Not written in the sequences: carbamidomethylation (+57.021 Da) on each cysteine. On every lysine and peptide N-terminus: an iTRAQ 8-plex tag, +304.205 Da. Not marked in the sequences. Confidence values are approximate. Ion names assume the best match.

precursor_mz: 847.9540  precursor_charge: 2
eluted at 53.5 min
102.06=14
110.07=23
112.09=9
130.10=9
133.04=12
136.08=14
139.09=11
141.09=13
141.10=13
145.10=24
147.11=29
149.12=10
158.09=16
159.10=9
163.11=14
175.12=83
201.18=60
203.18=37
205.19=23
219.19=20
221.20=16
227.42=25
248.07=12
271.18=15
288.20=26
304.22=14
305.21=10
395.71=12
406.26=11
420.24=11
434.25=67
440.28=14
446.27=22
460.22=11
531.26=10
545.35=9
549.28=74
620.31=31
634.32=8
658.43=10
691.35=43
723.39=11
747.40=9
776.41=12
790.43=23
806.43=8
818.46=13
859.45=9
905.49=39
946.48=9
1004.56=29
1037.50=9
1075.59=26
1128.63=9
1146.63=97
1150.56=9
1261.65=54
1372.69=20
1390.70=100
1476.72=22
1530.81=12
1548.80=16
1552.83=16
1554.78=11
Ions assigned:
| m/z | ion |
|---|---|
| 1146.63 | y11 |
| 175.12 | y1 |
| 549.28 | b2 |
| 434.25 | b1 |
| 1261.65 | y12 |
| 691.35 | b4 |
| 905.49 | y8 |
| 620.31 | b3 |
| 1004.56 | y9 |
| 1075.59 | y10 |
| 288.20 | y2 |
| 790.43 | b5 |
| 446.27 | y4 |
| 158.09 | y1-17 |
| 271.18 | y2-17 |
| 102.06 | immonium E |
| 818.46 | y7 |
| 248.07 | SC internal |
| 133.04 | immonium C(cam) |
| 460.22 | VSCL internal |
| 406.26 | a1 |
| 658.43 | y6 |
| 1128.63 | y11-18 |
| 1150.56 | b8 |
| 112.09 | immonium R-17 |
| 545.35 | y5 |
| 1037.50 | b7 |
| 859.45 | b6-18 |
ID: EDAAVSCLVSALR
Assignment confidence: high
Mods: only the fixed ones | Formula: C64[13C]7H123N20[15N]O24S | Theoretical neutral mass: 1693.8976 Da | Backbone bonds with an ion: 11 of 12 | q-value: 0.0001 | Species: Capra hircus | Neutral mass: 1693.893 Da

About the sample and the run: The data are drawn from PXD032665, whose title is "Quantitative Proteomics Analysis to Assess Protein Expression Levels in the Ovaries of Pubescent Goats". The sample material stems from Capra hircus. Recorded for this sample: strain: Anhui white goat; material: ovary; itraq mix: prepubertal and pubertal ovaries. The sample was digested using trypsin. What were the spectra measured on? Q Exactive HF.